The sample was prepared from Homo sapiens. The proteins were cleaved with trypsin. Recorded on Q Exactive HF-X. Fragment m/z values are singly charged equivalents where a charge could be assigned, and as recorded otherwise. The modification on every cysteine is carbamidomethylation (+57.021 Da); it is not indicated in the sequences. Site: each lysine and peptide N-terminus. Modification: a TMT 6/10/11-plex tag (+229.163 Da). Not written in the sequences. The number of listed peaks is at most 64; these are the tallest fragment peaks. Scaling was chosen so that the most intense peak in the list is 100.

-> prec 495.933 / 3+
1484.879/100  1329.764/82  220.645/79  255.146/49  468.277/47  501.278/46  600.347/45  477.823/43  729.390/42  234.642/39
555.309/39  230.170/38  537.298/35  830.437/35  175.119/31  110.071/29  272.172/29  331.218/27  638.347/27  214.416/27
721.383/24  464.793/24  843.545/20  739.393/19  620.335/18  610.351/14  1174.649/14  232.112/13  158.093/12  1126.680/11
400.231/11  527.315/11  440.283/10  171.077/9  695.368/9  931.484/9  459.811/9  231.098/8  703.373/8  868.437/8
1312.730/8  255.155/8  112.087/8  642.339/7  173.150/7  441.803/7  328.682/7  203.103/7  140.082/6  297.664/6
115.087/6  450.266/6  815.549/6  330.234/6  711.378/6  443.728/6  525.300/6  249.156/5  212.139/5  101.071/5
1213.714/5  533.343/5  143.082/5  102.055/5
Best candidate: THSTTEVTQPR, confident
PTMs: only the fixed ones
Bonds covered: 10 of 10
From protein: General transcription factor II-I (GTF2I, P78347)
Location: 545-555
Taxon: Homo sapiens
Residues the ladder does not order: none
Peaks accounted for: immonium Q at 101.071, immonium E at 102.055, immonium H at 110.071, immonium R-NH3 at 112.087, y1-NH3+ at 158.093, y1+ at 175.119, internal TT at 203.103, cleaved tag at 230.170, internal TE at 231.098, b2++ at 234.642, y2-NH3+ at 255.146, y2+ at 272.172, b4++ at 328.682, b1+ at 331.218, y3+ at 400.231, a2+ at 440.283, b6++ at 443.728, b2-H2O+ at 450.266, b2+ at 468.277, y4+ at 501.278, a3+ at 527.315, b3-H2O+ at 537.298, b3+ at 555.309, y5+ at 600.347, b4-H2O+ at 638.347, y6-H2O+ at 711.378, y6+ at 729.390, b5-H2O+ at 739.393, y7+ at 830.437, b6-H2O+ at 868.437, y8+ at 931.484